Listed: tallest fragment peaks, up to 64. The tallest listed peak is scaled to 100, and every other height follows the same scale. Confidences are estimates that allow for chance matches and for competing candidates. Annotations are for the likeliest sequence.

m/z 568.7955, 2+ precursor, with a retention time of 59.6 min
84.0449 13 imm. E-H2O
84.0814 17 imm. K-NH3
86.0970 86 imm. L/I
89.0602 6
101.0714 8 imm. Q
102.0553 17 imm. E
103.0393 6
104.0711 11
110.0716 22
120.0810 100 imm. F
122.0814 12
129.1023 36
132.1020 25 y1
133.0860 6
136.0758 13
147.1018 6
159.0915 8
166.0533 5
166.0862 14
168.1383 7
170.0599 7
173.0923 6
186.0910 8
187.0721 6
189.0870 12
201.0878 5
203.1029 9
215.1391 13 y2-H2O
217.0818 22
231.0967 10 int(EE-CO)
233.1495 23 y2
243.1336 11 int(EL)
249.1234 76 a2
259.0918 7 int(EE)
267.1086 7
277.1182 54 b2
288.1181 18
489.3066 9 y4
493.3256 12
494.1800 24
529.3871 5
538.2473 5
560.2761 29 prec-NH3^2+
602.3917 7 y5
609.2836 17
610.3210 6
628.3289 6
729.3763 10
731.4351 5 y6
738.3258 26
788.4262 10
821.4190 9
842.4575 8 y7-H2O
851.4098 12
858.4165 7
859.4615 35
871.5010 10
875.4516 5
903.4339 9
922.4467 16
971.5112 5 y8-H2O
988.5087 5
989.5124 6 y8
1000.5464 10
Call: FEEELKQTL
Posterior probability: 0.99
Runners-up: n/a
Elemental formula: C51H81N11O18
Theoretical neutral mass: 1135.5761 Da
From protein: Hyaluronan mediated motility receptor (HMMR, O75330)
Residues: 374-382
Taxon: Homo sapiens
Precursor neutral mass: 1135.576 Da
Probable second peptide in the scan: FEAGDRQVTL (2+, m/z 568.29): y7 788.4262, y8 859.4615, b8 903.4339, y9 988.5087

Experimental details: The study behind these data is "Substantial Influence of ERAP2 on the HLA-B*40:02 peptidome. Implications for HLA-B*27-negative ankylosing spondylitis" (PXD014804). Sample origin: Homo sapiens. Experimental condition: strain: HMy2.C1R transfected with HLA-B*40:02; material: B lymphoblastoid cells; extract: HLA class I-bound peptides (W6/32 immunoaffinity, acid elution). Take into account that no protease digestion was applied to these peptides. Precursors were fragmented using HCD; instrument: Q Exactive.